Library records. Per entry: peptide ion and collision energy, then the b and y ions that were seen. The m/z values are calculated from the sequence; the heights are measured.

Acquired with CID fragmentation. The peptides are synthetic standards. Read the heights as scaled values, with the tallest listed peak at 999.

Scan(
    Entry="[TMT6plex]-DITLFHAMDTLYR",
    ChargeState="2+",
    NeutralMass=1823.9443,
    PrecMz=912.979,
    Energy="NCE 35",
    data=[(338.182,20,"y2"),(345.197,330,"b1"),(399.694,20,"y6^2+"),(451.266,40,"y3"),(458.281,240,"b2"),(478.774,80,"b6^2+"),(503.742,190,"y8^2+"),(514.292,220,"b7^2+"),(552.314,999,"y4"),(559.329,450,"b3"),(577.277,60,"y9^2+"),(579.813,50,"b8^2+"),(633.819,150,"y10^2+"),(667.341,140,"y5"),(672.413,519,"b4"),(684.342,130,"y11^2+"),(687.850,120,"b10^2+"),(740.884,120,"y12^2+"),(744.392,100,"b11^2+"),(798.381,390,"y6"),(819.481,589,"b5"),(825.924,340,"b12^2+"),(869.419,450,"y7"),(956.540,260,"b6"),(1006.477,639,"y8"),(1027.577,220,"b7"),(1153.546,599,"y9"),(1158.618,100,"b8"),(1266.630,250,"y10"),(1273.645,729,"b9"),(1367.678,400,"y11"),(1374.693,20,"b10"),(1480.762,290,"y12"),(1487.777,40,"b11"),(1650.840,260,"b12")]
)

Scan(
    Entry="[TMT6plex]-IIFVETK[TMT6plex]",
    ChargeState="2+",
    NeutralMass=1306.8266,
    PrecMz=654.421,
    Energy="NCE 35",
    data=[(343.254,719,"b1"),(376.276,210,"y1"),(456.338,559,"b2"),(477.323,559,"y2"),(603.407,529,"b3"),(606.366,509,"y3"),(702.475,320,"b4"),(705.434,460,"y4"),(831.518,400,"b5"),(852.503,939,"y5"),(932.565,90,"b6"),(965.587,999,"y6")]
)

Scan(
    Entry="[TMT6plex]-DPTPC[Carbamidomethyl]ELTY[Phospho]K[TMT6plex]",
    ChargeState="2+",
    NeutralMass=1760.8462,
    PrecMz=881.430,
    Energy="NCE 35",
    data=[(345.197,999,"b1"),(376.276,330,"y1"),(442.250,30,"b2"),(543.298,470,"b3"),(561.759,30,"y6^2+"),(610.285,260,"y7^2+"),(619.305,190,"y2"),(640.350,60,"b4"),(660.809,30,"y8^2+"),(709.335,150,"y9^2+"),(720.353,310,"y3"),(800.381,160,"b5"),(833.437,539,"y4"),(929.424,200,"b6"),(962.480,30,"y5"),(1042.508,170,"b7"),(1122.510,80,"y6"),(1143.555,90,"b8"),(1219.563,869,"y7"),(1320.611,90,"y8"),(1386.585,110,"b9"),(1417.664,979,"y9")]
)

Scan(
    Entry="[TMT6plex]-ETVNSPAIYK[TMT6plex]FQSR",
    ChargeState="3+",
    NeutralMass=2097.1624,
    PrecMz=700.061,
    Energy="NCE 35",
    data=[(262.151,34,"y2"),(359.213,310,"b1"),(390.210,69,"y3"),(447.772,69,"y5^2+"),(460.260,241,"b2"),(529.303,207,"y6^2+"),(537.278,241,"y4"),(559.329,276,"b3"),(585.845,241,"y7^2+"),(621.364,34,"y8^2+"),(669.890,379,"y9^2+"),(673.372,448,"b4"),(713.406,276,"y10^2+"),(760.404,517,"b5"),(770.428,482,"y11^2+"),(781.453,758,"b10^2+"),(819.962,310,"y12^2+"),(854.987,413,"b11^2+"),(870.486,999,"y13^2+"),(894.536,207,"y5"),(919.017,448,"b12^2+"),(928.494,482,"b7"),(962.533,964,"b13^2+"),(1041.578,241,"b8"),(1057.599,310,"y6"),(1170.683,103,"y7"),(1204.641,69,"b9"),(1241.720,69,"y8"),(1338.773,138,"y9"),(1425.805,34,"y10"),(1539.848,34,"y11")]
)

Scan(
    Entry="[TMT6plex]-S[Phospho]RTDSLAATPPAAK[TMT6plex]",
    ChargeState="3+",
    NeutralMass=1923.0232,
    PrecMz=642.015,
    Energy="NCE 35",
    data=[(308.205,90,"y4^2+"),(356.731,999,"y5^2+"),(376.276,100,"y1"),(385.176,10,"b4^2+"),(407.255,60,"y6^2+"),(447.313,100,"y2"),(485.234,40,"b6^2+"),(518.350,80,"y3"),(520.752,150,"b7^2+"),(534.834,10,"y9^2+"),(556.271,230,"b8^2+"),(606.795,500,"b9^2+"),(615.403,360,"y4"),(635.864,20,"y11^2+"),(655.321,50,"b10^2+"),(712.456,839,"y5"),(739.366,40,"b12^2+"),(769.344,30,"b4"),(774.885,40,"b13^2+"),(813.503,90,"y6"),(884.540,170,"y7"),(955.577,20,"y8"),(969.460,10,"b6"),(1040.498,20,"b7"),(1111.535,30,"b8"),(1212.582,100,"b9")]
)

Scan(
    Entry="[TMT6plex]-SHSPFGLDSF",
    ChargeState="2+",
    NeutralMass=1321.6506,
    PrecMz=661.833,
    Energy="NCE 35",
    data=[(253.118,30,"y2"),(317.202,20,"b1"),(368.145,20,"y3"),(393.211,50,"b5^2+"),(421.722,320,"b6^2+"),(454.261,140,"b2"),(478.264,300,"b7^2+"),(535.777,999,"b8^2+"),(538.251,30,"y5"),(541.293,380,"b3"),(579.293,579,"b9^2+"),(638.346,50,"b4"),(685.319,20,"y6"),(782.372,240,"y7"),(785.414,180,"b5"),(842.436,90,"b6"),(869.404,90,"y8"),(955.520,140,"b7"),(1070.547,30,"b8")]
)

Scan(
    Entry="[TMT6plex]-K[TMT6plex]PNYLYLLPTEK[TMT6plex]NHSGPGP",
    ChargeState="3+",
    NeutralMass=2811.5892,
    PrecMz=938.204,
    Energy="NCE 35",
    data=[(399.766,20,"b3^2+"),(414.198,20,"y5"),(481.297,70,"b4^2+"),(511.783,20,"y8^2+"),(537.839,300,"b5^2+"),(551.257,20,"y6"),(587.428,90,"b1"),(619.371,789,"b6^2+"),(626.828,20,"y10^2+"),(665.300,20,"y7"),(675.913,999,"b7^2+"),(732.455,719,"b8^2+"),(780.981,10,"b9^2+"),(788.438,30,"y13^2+"),(798.524,10,"b3"),(831.505,30,"b10^2+"),(869.970,30,"y14^2+"),(896.026,10,"b11^2+"),(926.512,30,"y15^2+"),(961.587,20,"b4"),(1022.558,30,"y8"),(1074.671,130,"b5"),(1113.591,70,"y18^2+"),(1131.677,120,"b13^2+"),(1151.601,20,"y9"),(1200.206,190,"b14^2+"),(1237.734,50,"b6"),(1243.722,50,"b15^2+"),(1252.648,40,"y10"),(1272.233,110,"b16^2+"),(1320.760,20,"b17^2+"),(1349.701,490,"y11"),(1350.819,350,"b7"),(1462.785,50,"y12"),(1463.903,150,"b8"),(1575.869,10,"y13")]
)

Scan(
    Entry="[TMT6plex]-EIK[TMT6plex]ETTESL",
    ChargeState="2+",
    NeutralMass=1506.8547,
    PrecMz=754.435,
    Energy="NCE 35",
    data=[(359.213,90,"b1"),(472.297,40,"b2"),(479.802,230,"b4^2+"),(530.326,150,"b5^2+"),(550.272,10,"y5"),(580.850,180,"b6^2+"),(645.371,999,"b7^2+"),(688.887,549,"b8^2+"),(829.555,30,"b3"),(958.597,30,"b4"),(1036.572,80,"y7"),(1059.645,20,"b5"),(1149.656,90,"y8"),(1160.693,10,"b6"),(1289.735,10,"b7")]
)

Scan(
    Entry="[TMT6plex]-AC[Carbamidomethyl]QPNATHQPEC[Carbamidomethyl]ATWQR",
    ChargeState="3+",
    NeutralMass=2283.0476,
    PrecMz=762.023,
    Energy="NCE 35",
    data=[(461.238,20,"b2"),(489.257,30,"y3"),(524.237,50,"y8^2+"),(555.272,190,"b8^2+"),(588.267,40,"y9^2+"),(589.297,120,"b3"),(590.305,60,"y4"),(619.301,769,"b9^2+"),(656.796,70,"y10^2+"),(661.342,30,"y5"),(707.320,30,"y11^2+"),(732.349,60,"b11^2+"),(742.839,20,"y12^2+"),(800.392,50,"b5"),(812.364,10,"b12^2+"),(821.372,70,"y6"),(848.386,50,"y14^2+"),(871.429,110,"b6"),(898.406,20,"b14^2+"),(950.415,30,"y7"),(972.477,250,"b7"),(992.431,20,"y16^2+"),(1047.468,999,"y8"),(1055.475,50,"b16^2+"),(1109.536,60,"b8"),(1175.526,110,"y9"),(1237.594,30,"b9"),(1312.585,30,"y10")]
)

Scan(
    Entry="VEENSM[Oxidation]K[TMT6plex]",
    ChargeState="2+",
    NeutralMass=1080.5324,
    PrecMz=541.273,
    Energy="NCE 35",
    data=[(229.118,240,"b2"),(358.161,170,"b3"),(362.697,40,"y4^2+"),(376.276,549,"y1"),(427.218,480,"y5^2+"),(472.204,150,"b4"),(491.739,190,"y6^2+"),(523.311,999,"y2"),(559.236,130,"b5"),(610.343,440,"y3"),(706.271,130,"b6"),(724.386,390,"y4"),(853.429,270,"y5")]
)